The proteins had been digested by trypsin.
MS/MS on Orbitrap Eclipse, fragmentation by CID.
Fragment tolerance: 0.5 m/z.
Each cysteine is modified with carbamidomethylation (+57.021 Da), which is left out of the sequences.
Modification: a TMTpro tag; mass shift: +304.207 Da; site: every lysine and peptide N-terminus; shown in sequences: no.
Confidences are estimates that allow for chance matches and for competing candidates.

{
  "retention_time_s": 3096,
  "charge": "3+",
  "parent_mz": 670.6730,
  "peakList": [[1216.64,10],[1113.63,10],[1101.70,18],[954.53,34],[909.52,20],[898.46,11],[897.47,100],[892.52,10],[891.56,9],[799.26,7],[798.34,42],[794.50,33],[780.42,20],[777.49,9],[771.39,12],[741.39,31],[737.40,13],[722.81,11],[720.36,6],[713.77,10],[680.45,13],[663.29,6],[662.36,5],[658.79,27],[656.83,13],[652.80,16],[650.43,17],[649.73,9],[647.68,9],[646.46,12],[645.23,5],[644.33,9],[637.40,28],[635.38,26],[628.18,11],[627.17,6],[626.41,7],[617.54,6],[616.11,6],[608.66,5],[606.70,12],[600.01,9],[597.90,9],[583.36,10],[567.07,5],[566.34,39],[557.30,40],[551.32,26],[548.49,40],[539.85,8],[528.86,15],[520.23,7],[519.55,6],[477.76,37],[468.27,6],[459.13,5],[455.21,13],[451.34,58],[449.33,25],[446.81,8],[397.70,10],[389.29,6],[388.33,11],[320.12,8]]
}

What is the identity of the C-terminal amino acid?
It is lysine (K).

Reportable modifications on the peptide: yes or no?
No reportable modification.

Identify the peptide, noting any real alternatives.
YDSAGVGFDGGNDK
Assignment confidence: 99%

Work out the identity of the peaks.
b(6) 897.47
y(1) 451.34
b(5) 798.34
y(8)²⁺ 557.30
y(2) 566.34
b(7)²⁺ 477.76
b(7) 954.53
y(5) 794.50
b(4) 741.39
b(10)²⁺ 637.40
b(8)²⁺ 551.32
y(10)²⁺ 635.38
b(5)-H2O or b(13)²⁺ 780.42
y(6) 909.52
b(8) 1101.70
y(7)²⁺ 528.86
b(11)-H2O²⁺ 656.83
y(6)²⁺ 455.21
y(3) 680.45
y(4) 737.40
y(9)²⁺ 606.70
b(12)²⁺ 722.81
b(6) isotope 898.46
y(8) 1113.63
y(5)²⁺ 397.70
b(2) 583.36
b(9) 1216.64
y(9)-H2O²⁺ 597.90
b(9)-H2O²⁺ 600.01
y(6)-H2O 891.56
y(10)-H2O²⁺ 626.41
b(5) isotope 799.26
y(4)-NH3 720.36
y(3)-NH3 663.29
b(1) 468.27